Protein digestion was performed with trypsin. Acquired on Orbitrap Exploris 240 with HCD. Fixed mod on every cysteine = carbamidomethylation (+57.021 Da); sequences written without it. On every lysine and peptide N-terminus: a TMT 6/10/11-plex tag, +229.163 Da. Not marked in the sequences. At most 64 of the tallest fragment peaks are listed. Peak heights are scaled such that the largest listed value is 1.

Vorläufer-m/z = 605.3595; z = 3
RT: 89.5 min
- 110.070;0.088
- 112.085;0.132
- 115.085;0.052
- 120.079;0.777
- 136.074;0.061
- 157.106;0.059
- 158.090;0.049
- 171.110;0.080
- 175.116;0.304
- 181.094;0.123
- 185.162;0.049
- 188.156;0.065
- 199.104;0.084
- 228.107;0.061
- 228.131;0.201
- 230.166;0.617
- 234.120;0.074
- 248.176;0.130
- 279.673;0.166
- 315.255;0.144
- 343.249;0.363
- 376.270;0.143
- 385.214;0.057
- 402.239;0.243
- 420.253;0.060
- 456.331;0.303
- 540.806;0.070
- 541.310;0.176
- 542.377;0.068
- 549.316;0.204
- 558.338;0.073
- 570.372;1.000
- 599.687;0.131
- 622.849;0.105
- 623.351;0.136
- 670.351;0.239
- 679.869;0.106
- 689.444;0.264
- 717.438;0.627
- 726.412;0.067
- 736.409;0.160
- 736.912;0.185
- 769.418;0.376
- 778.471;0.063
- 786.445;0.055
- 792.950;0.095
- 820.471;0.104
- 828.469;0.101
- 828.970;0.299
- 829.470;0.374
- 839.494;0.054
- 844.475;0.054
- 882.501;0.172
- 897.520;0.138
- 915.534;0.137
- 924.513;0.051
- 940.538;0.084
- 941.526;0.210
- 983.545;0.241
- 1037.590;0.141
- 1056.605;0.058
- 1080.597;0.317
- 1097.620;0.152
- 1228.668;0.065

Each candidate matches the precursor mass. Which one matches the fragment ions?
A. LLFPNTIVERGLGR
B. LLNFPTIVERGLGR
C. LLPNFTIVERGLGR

Candidate B. Number of matched b and y ions: 10 for A, 14 for B and 10 for C.

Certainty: 0.99
Marked peaks: 112.085: R-NH3 immonium, 120.079: F immonium, 157.106: y_1-H2O, 158.090: y_1-NH3, 171.110: GL internal, 175.116: y_1, 181.094: PT-H2O internal, 199.104: PT internal, 228.131: LN internal, 230.166: intact tag, 279.673: y_5(2+), 315.255: a_1, 343.249: b_1, 385.214: y_4-NH3, 402.239: y_4, 456.331: b_2, 540.806: y_10-NH3(2+), 541.310: y_5-NH3, 542.377: a_3, 549.316: y_10(2+), 558.338: y_5, 570.372: b_3, 599.687: precursor-NH3(3+), 622.849: y_11(2+), 623.351: y_11(2+) isotope, 670.351: y_6-NH3, 679.869: y_12(2+), 689.444: a_4, 717.438: b_4, 736.409: y_13(2+), 736.912: y_13(2+) isotope, 769.418: y_7-NH3, 786.445: y_7, 820.471: b_13(2+), 882.501: y_8-NH3, 897.520: b_6-H2O, 915.534: b_6, 983.545: y_9-NH3, 1080.597: y_10-NH3, 1097.620: y_10